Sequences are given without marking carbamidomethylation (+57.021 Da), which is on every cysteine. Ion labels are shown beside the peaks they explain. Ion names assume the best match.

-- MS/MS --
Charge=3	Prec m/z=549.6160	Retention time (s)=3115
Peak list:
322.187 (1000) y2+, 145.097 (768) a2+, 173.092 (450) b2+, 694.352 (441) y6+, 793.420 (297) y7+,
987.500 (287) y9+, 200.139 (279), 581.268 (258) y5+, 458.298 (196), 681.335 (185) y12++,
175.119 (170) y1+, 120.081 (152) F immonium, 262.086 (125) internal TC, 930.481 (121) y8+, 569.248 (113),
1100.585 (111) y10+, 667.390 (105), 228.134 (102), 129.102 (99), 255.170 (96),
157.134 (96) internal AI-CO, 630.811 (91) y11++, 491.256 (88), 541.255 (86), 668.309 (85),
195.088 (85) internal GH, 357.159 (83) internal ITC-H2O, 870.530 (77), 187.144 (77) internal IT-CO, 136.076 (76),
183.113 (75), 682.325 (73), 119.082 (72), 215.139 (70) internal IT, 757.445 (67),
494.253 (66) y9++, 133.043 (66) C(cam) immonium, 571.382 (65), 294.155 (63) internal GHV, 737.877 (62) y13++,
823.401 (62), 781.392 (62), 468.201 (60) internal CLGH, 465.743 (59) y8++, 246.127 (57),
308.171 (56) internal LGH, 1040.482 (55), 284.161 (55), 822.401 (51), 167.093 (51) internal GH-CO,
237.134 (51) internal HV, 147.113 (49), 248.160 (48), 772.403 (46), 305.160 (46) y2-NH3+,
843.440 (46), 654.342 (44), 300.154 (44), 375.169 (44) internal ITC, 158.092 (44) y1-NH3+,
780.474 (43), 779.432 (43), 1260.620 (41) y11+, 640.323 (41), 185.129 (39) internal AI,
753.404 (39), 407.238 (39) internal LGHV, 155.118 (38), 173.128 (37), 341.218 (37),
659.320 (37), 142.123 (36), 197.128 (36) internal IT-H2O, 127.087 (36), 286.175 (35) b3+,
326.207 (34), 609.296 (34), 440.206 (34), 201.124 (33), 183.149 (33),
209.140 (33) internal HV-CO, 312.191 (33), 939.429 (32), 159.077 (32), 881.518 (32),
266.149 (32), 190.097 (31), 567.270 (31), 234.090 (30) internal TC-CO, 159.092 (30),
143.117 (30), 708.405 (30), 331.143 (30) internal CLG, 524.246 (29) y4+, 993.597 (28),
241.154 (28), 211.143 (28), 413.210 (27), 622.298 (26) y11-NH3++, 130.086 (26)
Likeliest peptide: TAITCLGHVLGSDFR
Certainty: firm, 99%
Modified residues: only the fixed ones | Chemical formula: C71H115N21O22S | Calculated mass: 1645.8246 Da | Share of listed intensity explained: 64% | Protein: Proteasome alpha 1 subunit (PHATRDRAFT_53939, B7FRJ8) | Location: 194-208 | Species: Phaeodactylum tricornutum | Order not shown by the fragments: T1-A2, S12-D13

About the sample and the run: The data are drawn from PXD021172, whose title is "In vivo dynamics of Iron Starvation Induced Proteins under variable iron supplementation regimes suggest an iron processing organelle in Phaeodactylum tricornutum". Taxonomy: Phaeodactylum tricornutum. Sample details: material: cells. Digest: trypsin. MS instrument: Q Exactive Plus.